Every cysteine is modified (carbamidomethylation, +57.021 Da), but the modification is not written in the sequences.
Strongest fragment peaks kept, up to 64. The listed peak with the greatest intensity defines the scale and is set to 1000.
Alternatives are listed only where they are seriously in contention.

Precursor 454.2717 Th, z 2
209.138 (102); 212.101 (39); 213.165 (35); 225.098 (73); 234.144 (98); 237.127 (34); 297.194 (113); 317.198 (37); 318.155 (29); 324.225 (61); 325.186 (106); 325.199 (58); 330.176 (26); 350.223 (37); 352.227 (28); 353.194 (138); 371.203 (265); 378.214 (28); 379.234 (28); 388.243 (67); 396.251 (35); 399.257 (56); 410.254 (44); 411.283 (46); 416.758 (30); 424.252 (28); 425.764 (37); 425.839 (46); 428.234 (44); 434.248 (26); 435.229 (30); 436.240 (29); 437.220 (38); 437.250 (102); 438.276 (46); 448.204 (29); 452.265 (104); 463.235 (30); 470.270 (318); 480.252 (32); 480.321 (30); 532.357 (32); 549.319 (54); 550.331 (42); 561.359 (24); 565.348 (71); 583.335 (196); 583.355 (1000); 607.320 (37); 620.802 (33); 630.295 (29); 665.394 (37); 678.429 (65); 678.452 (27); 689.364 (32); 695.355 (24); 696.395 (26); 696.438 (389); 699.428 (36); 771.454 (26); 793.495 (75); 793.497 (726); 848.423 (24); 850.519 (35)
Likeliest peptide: GGPIIVHSK
How sure: secure, 99%
Lower-ranked matches: none
Mods: none; Chemical formula: C41H70N12O11; Theoretical neutral mass: 906.5287 Da; Precursor error: +0.2 ppm; Matched intensity: 58%; Cleavages seen: 7 of 8; From protein: Phospholipase D (CCNA_00556, A0A0H3C739); Stretches of unproven order: S8-K9
Matched peaks: 212.101: b3+, 225.098: internal HS, 234.144: y2+, 297.194: a4+, 324.225: internal PII, 325.186: b4+, 353.194: y3-H2O+, 371.203: y3+, 388.243: y7-H2O++, 416.758: y8-H2O++, 425.764: y8++, 437.250: internal IVHS, 438.276: b5+, 452.265: y4-H2O+, 470.270: y4+, 565.348: y5-H2O+, 583.355: y5+, 678.429: y6-H2O+, 696.438: y6+, 793.495: y7+, 850.519: y8+

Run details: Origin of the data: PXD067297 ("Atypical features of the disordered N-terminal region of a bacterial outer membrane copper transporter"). Taxonomy: Caulobacter vibrioides NA1000. Sample details: strain: NA1000; medium: PYE. Digestion of the proteins employed trypsin. Run on timsTOF Pro.